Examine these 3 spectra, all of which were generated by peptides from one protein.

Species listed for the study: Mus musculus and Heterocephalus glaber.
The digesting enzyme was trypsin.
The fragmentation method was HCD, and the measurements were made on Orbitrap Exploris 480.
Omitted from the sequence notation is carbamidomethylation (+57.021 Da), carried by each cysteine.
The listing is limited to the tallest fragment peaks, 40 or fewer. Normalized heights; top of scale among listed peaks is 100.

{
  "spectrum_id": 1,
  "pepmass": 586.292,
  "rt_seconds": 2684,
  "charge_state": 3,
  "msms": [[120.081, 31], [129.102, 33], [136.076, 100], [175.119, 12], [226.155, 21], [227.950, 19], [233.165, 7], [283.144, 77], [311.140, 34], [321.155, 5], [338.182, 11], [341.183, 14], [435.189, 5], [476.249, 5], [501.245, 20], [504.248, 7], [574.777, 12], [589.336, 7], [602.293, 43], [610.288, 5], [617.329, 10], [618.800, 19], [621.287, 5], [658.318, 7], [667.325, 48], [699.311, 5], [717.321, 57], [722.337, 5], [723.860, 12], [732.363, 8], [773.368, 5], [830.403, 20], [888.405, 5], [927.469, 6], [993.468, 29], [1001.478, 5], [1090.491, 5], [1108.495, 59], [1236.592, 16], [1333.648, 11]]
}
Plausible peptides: {"YFLPKDYLDTYYR": 0.99}
Ions assigned: 120.081 (imm F); 136.076 (imm Y); 175.119 (y(1)); 226.155 (int(PK)); 283.144 (a(2)); 311.140 (b(2)); 321.155 (y(2)-NH3); 338.182 (y(2)); 341.183 (int(PKD)); 501.245 (y(3)); 504.248 (int(PKDY)); 602.293 (y(4)); 610.288 (y(9)-NH3++); 617.329 (int(PKDYL)); 618.800 (y(9)++); 658.318 (y(10)-H2O++); 667.325 (y(10)++); 699.311 (y(5)-H2O); 717.321 (y(5)); 723.860 (y(11)++); 830.403 (y(6)); 927.469 (b(7)); 993.468 (y(7)); 1090.491 (y(8)-H2O); 1108.495 (y(8)); 1236.592 (y(9)); 1333.648 (y(10))

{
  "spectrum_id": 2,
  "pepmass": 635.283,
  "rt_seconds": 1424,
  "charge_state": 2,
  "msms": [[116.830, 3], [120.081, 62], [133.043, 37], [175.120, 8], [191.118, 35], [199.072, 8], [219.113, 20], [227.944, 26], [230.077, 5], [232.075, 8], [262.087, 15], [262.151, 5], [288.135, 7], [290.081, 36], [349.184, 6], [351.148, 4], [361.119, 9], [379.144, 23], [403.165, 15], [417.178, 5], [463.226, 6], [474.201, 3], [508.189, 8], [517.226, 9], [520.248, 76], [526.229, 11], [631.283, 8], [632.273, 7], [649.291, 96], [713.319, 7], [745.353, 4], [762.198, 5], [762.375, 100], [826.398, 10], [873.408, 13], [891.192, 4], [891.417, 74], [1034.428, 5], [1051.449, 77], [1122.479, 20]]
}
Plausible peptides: {"FACELEGNSSR": 0.99}
Ions assigned: 120.081 (imm F); 133.043 (imm C(cam)); 175.120 (y(1)); 191.118 (a(2)); 219.113 (b(2)); 232.075 (int(AC)); 262.087 (int(CE-CO)); 262.151 (y(2)); 290.081 (int(CE)); 349.184 (y(3)); 351.148 (a(3)); 361.119 (int(ACE)); 379.144 (b(3)); 403.165 (int(CEL)); 463.226 (y(4)); 474.201 (int(ACEL)); 508.189 (b(4)); 517.226 (y(9)-H2O++); 520.248 (y(5)); 526.229 (y(9)++); 631.283 (y(6)-H2O); 649.291 (y(6)); 745.353 (y(7)-NH3); 762.375 (y(7)); 873.408 (y(8)-H2O); 891.417 (y(8)); 1034.428 (y(9)-NH3); 1051.449 (y(9)); 1122.479 (y(10))

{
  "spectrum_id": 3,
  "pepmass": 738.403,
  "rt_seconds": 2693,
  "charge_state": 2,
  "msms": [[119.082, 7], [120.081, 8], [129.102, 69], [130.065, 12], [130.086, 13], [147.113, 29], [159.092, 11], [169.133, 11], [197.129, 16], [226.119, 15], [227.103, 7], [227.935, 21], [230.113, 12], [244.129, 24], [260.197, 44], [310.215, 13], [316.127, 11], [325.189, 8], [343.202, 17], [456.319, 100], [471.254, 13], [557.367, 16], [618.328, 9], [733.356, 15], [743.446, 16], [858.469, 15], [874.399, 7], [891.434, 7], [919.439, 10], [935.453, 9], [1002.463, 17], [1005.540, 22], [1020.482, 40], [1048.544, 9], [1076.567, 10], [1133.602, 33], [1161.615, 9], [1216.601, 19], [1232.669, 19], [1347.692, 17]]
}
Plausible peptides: {"KDVGAFDWTPVLK": 0.99}
Ions assigned: 120.081 (imm F); 129.102 (y(1)-H2O); 130.086 (y(1)-NH3); 147.113 (y(1)); 159.092 (imm W); 169.133 (int(PV-CO)); 197.129 (int(PV)); 226.119 (b(2)-H2O); 227.103 (b(2)-NH3); 244.129 (b(2)); 260.197 (y(2)); 310.215 (int(PVL)); 325.189 (b(3)-H2O); 343.202 (b(3)); 456.319 (y(4)); 471.254 (b(5)); 557.367 (y(5)); 618.328 (b(6)); 733.356 (b(7)); 743.446 (y(6)); 858.469 (y(7)); 891.434 (a(8)); 919.439 (b(8)); 1002.463 (b(9)-H2O); 1005.540 (y(8)); 1020.482 (b(9)); 1076.567 (y(9)); 1133.602 (y(10)); 1216.601 (b(11)); 1232.669 (y(11)); 1347.692 (y(12))

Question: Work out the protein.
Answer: Indolethylamine N-methyltransferase (INMT, G5C3J7, Heterocephalus glaber).

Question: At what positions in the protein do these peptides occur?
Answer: YFLPKDYLDTYYR (14-26), KDVGAFDWTPVLK (100-112), FACELEGNSSR (113-123).

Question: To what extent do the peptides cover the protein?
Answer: The peptides cover 37 of the 263 residues, i.e. 14%.